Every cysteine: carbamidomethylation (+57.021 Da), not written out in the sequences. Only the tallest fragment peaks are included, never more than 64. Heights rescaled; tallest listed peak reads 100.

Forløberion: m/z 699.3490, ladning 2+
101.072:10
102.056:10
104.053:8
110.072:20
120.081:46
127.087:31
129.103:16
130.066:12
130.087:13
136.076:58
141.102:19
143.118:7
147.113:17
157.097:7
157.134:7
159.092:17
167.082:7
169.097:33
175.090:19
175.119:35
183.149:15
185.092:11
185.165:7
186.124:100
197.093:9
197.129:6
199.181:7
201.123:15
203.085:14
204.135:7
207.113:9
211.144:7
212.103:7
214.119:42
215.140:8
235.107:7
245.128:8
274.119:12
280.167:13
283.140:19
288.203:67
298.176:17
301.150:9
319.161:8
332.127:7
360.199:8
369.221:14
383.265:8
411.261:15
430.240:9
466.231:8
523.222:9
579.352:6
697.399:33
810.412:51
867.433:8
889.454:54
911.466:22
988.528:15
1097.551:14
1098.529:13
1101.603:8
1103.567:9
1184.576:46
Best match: NVSWTPFYDIR
ID confidence: firm, 99%
Elemental formula: C66H92N16O18 | Precursor mass error: +4.2 ppm | Bonds covered: 6 of 10 | Precursor neutral mass: 1396.683 Da | Peptide ends: one end was not made by the enzyme
Fragment matches: 120.08 -> F immonium; 136.08 -> Y immonium; 159.09 -> W immonium; 175.12 -> y1+; 186.12 -> a2+; 197.09 -> b2-NH3+; 214.12 -> b2+; 245.13 -> internal-PF; 274.12 -> internal-SW; 283.14 -> b3-H2O+; 288.20 -> y2+; 301.15 -> b3+; 523.22 -> internal-PFYD; 810.41 -> y6+; 911.47 -> y7+; 1097.55 -> y8+; 1184.58 -> y9+

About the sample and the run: Digested with trypsin. Fragmentation = HCD.